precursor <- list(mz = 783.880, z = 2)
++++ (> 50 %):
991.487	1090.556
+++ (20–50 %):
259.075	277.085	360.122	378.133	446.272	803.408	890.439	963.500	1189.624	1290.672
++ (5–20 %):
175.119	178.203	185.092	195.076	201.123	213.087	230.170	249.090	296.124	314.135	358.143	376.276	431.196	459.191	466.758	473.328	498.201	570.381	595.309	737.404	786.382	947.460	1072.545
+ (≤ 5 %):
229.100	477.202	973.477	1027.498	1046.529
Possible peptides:
1) M(+15.99)ETVVTSPMEGTIR [secure]
Calculated mass: 1565.7429 Da
Backbone bonds with an ion: 8 of 13
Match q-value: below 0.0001
Peak assignments: 175.119 [y(1)] | 446.272 [y(4)] | 803.408 [y(7)] | 890.439 [y(8)] | 991.487 [y(9)] | 1090.556 [y(10)] | 1189.624 [y(11)] | 1290.672 [y(12)] | 277.085 [b(2)] | 378.133 [b(3)] | 477.202 [b(4)] | 786.382 [y(7)-NH3] | 973.477 [y(9)-H2O] | 1072.545 [y(10)-H2O] | 213.087 [b(2)-CH4SO] | 259.075 [b(2)-H2O] | 314.135 [b(3)-CH4SO] | 360.122 [b(3)-H2O] | 459.191 [b(4)-H2O] | 249.090 [a(2)] | 185.092 [int. SP] | 201.123 [int. TV] | 229.100 [int. PM] | 358.143 [int. PME]

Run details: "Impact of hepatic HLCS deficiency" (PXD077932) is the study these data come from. Organism: Mus musculus. Protease: trypsin. Instrument: Orbitrap Fusion Lumos, HCD.